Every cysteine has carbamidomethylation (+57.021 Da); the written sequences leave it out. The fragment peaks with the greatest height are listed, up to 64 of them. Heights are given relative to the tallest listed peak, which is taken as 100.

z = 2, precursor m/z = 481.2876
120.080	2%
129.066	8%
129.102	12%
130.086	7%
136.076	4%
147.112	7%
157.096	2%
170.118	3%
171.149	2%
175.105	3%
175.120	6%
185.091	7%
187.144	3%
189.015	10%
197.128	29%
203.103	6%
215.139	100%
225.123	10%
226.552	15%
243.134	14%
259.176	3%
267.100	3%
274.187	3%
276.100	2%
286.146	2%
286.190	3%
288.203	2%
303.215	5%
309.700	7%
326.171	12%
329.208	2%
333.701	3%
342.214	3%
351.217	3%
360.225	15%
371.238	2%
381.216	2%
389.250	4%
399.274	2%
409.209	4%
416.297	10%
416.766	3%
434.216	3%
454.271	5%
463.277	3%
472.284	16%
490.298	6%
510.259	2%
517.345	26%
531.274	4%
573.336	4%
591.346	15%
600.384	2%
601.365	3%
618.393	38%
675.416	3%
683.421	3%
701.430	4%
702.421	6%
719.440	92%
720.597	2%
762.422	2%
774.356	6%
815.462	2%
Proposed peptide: EITTTLRK (50%) or ELTTTLRK (50%)
Precursor neutral mass: 960.561 Da
Fragment matches under the best match: 215.14: a2, 719.44: y6, 618.39: y5, 517.35: y4, 472.28: precursor-H2O++, 360.23: y6++, 243.13: b2, 129.10: y1-H2O, 326.17: b3-H2O, 225.12: b2-H2O, 416.30: y3, 185.09: int(TT-H2O), 130.09: y1-NH3, 309.70: y5++, 147.11: y1, 702.42: y6-NH3, 203.10: int(TT), 303.22: y2, 701.43: y6-H2O, 601.37: y5-NH3, 416.77: y7++, 286.19: y2-NH3, 259.18: y4++, 351.22: y6-H2O++, 600.38: y5-H2O, 371.24: int(TLR), 815.46: b7, 399.27: y3-NH3

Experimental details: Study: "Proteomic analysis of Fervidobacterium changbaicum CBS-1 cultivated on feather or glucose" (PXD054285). The sample originates from Fervidobacterium changbaicum. Sample conditions: strain: CBS-1; genome: CP026721. The enzyme used for digestion was trypsin. Spectra from Orbitrap Exploris 480.